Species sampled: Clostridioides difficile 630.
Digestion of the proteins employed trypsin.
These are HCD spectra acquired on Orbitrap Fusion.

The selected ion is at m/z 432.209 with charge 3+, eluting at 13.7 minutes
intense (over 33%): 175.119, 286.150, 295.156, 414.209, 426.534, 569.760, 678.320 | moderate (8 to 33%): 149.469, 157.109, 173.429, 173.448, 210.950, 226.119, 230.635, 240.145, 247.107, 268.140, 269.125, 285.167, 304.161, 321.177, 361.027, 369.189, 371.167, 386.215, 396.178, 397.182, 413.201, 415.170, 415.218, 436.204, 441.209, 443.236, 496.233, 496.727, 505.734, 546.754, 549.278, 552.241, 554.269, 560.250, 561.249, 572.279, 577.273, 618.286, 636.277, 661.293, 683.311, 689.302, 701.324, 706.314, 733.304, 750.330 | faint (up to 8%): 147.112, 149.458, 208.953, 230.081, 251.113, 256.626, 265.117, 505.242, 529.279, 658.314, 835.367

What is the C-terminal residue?
Arginine, R.

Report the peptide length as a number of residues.
The peptide is 9 residues long.

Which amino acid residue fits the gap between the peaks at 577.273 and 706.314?
That is a gap of 129.041, so it matches glutamate (E) (residue mass 129.043).

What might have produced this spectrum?
RQEYEERER
Posterior probability: 99%
Other possibilities: -

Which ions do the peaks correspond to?
157.109	y1-H2O
175.119	y1
230.635	y3++
268.140	b2-NH3
285.167	b2
286.150	y2-H2O
295.156	y4++
304.161	y2
386.215	a3
397.182	b3-NH3
414.209	b3
426.534	precursor-NH3+++
441.209	y6++
443.236	y3-NH3
496.233	b7++
496.727	y7-H2O++
505.734	y7++
549.278	a4
552.241	b8-NH3++
560.250	b4-NH3
561.249	y8-NH3++
569.760	y8++
572.279	y4-NH3
577.273	b4
678.320	a5
701.324	y5-NH3
706.314	b5

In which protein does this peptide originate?
DNA polymerase III subunit alpha (dnaE, Q180P3), residues 945 to 953.

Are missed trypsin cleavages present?
The chain stayed uncut after R1 and R7, which makes 2.